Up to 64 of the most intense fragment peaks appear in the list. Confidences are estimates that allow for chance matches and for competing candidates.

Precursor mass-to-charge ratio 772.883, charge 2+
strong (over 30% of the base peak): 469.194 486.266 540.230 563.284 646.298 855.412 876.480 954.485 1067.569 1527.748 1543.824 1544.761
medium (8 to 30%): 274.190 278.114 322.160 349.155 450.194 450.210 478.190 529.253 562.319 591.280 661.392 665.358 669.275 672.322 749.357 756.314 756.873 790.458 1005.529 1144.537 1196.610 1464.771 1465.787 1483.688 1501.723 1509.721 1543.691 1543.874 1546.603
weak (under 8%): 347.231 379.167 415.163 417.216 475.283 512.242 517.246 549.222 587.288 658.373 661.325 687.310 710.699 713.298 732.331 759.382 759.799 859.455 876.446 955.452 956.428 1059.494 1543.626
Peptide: [-17.0265]-QLEDAESQVSQLSK (confidence 99%)
Elemental formula: C64H105N17O27
Matched intensity: 21%
Bond coverage: 8 of 13
Fragment matches:
347.231 y3
469.194 b4
475.283 y4
540.230 b5
562.319 y5
587.288 y11-H2O++
661.392 y6
669.275 b6
756.314 b7
859.455 y8-NH3
876.480 y8
1005.529 y9

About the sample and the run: Proteolysis was carried out with trypsin. What were the spectra measured on? timsTOF Pro.